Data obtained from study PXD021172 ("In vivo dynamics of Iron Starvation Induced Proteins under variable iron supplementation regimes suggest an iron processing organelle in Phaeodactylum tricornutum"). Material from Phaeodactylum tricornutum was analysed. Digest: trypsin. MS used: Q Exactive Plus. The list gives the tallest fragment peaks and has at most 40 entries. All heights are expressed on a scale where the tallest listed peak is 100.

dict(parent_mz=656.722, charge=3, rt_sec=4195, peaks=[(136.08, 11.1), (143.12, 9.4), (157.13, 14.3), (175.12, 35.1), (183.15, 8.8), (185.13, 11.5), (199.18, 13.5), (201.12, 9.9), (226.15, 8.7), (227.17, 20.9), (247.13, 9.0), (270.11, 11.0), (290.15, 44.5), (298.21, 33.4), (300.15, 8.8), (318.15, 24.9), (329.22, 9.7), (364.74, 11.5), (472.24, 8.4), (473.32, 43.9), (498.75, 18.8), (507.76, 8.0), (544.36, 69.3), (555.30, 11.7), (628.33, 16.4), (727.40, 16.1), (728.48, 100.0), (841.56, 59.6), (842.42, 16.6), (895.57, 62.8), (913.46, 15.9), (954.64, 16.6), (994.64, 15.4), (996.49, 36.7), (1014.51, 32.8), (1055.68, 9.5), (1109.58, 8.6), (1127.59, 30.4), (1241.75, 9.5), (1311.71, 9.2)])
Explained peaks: 175.12 = y1, 473.32 = y4, 544.36 = y5, 329.22 = y6 2+, 728.48 = y7, 364.74 = y7 2+, 841.56 = y8, 954.64 = y9, 1241.75 = y12, 472.24 = b4, 628.33 = b6, 727.40 = b7, 842.42 = b8, 913.46 = b9, 1014.51 = b10, 507.76 = b10 2+, 1127.59 = b11, 1311.71 = b13, 996.49 = b10-H2O, 498.75 = b10-H2O 2+, 1109.58 = b11-H2O, 555.30 = b11-H2O 2+, 157.13 = internal LA-CO, 185.13 = internal LA, 199.18 = internal LL-CO, 227.17 = internal LL, 298.21 = internal LLA
Call: KLDDGVVDATLLAIAGLKR
Confidence: almost certain
Modifications: none; Molecular formula: C87H154N24O27; Theoretical neutral mass: 1967.1415 Da; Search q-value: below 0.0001; From protein: Porphobilinogen deaminase, chloroplastic (PTTT1_LOCUS54484, A0A8J9TGU4); Species: Phaeodactylum tricornutum; Order not fixed by the main ion series: K1-D4, G5-V6, G16-K18